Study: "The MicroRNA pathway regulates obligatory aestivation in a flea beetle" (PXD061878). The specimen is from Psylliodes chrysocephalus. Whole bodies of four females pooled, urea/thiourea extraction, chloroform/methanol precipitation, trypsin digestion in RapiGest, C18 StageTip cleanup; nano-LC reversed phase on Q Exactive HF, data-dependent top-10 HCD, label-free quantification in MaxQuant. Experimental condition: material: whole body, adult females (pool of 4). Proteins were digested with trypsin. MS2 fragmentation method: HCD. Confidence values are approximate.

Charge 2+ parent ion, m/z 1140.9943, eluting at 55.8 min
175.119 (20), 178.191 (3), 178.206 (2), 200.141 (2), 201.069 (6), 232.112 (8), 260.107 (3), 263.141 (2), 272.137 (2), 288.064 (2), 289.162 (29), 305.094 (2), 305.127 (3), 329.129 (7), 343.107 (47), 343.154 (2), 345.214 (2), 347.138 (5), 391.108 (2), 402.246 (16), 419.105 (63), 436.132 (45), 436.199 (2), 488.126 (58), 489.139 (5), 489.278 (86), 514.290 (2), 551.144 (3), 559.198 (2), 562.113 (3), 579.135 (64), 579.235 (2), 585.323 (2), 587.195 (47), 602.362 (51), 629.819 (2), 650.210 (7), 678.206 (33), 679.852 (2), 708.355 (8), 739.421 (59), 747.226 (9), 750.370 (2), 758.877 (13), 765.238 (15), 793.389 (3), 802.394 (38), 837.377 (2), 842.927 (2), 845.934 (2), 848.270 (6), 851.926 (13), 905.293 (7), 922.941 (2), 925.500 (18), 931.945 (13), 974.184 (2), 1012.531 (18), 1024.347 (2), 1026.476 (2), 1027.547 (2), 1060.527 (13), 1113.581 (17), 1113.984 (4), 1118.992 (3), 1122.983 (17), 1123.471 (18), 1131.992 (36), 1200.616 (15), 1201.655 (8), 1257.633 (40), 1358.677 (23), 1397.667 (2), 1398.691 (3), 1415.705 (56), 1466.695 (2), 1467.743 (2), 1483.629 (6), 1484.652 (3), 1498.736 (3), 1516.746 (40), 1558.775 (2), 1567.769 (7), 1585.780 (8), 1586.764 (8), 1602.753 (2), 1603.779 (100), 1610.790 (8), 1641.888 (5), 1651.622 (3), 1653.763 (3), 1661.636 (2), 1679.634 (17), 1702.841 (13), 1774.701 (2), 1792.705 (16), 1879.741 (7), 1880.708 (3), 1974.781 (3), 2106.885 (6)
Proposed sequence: C(pyrocam)SGMC(cam)VSTGTGSTSWHLSINR
Reliability: 70%
Neutral mass: 2279.974 Da
Explained peaks: [(175.119, "y1"), (232.112, "internal C(cam)V-CO"), (260.107, "internal C(cam)V"), (272.137, "y2-NH3"), (288.064, "b3"), (289.162, "y2"), (329.129, "internal C(cam)VS-H2O"), (347.138, "internal C(cam)VS"), (391.108, "a4"), (402.246, "y3"), (419.105, "b4"), (436.132, "internal SGMC(cam)"), (489.278, "y4"), (551.144, "a5"), (579.135, "b5"), (602.362, "y5"), (650.210, "a6"), (678.206, "b6"), (679.852, "y12++"), (708.355, "y13++"), (739.421, "y6"), (747.226, "b7-H2O"), (750.370, "y14-NH3++"), (758.877, "y14++"), (765.238, "b7"), (793.389, "y15-H2O++"), (802.394, "y15++"), (842.927, "y16-H2O++"), (848.270, "b8-H2O"), (851.926, "y16++"), (905.293, "b9-H2O"), (922.941, "y17-H2O++"), (925.500, "y7"), (931.945, "y17++"), (1012.531, "y8"), (1024.347, "b10"), (1113.581, "y9"), (1131.992, "p-H2O++"), (1200.616, "y10"), (1257.633, "y11"), (1358.677, "y12"), (1398.691, "y13-NH3"), (1415.705, "y13"), (1498.736, "y14-H2O"), (1516.746, "y14"), (1585.780, "y15-H2O"), (1586.764, "y15-NH3"), (1603.779, "y15"), (1651.622, "a16"), (1679.634, "b16"), (1702.841, "y16"), (1774.701, "b17-H2O"), (1792.705, "b17"), (1879.741, "b18"), (2106.885, "b20")]